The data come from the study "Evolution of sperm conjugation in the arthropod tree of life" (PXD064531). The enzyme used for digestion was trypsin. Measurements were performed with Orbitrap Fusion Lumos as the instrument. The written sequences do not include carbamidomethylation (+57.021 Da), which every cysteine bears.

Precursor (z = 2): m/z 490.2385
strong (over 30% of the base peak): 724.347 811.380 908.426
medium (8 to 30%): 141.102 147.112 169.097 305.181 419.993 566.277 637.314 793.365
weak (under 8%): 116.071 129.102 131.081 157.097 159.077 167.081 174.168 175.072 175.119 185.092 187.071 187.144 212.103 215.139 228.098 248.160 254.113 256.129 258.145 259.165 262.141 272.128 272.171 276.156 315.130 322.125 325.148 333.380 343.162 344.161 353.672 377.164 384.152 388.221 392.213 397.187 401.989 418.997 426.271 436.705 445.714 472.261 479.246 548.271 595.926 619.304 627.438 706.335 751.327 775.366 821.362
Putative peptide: APSSASSSGTK, probability 99%
Modified residues: none
Theoretical neutral mass: 978.4618 Da
Intensity explained: 82%
Bonds covered: 10 of 10
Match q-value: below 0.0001
Precursor neutral mass: 978.462 Da
What each peak is: 147.11 is y_1, 248.16 is y_2, 305.18 is y_3, 392.21 is y_4, 479.25 is y_5, 566.28 is y_6, 637.31 is y_7, 724.35 is y_8, 811.38 is y_9, 908.43 is y_10, 169.10 is b_2, 256.13 is b_3, 343.16 is b_4, 129.10 is y_1-H2O, 548.27 is y_6-H2O, 619.30 is y_7-H2O, 706.34 is y_8-H2O, 353.67 is y_8-H2O++, 793.37 is y_9-H2O, 397.19 is y_9-H2O++, 445.71 is y_10-H2O++, 325.15 is b_4-H2O, 141.10 is a_2, 131.08 is int SA-CO, 157.10 is int PS-CO, 159.08 is int SA, 167.08 is int PS-H2O, 175.07 is int SS, 185.09 is int PS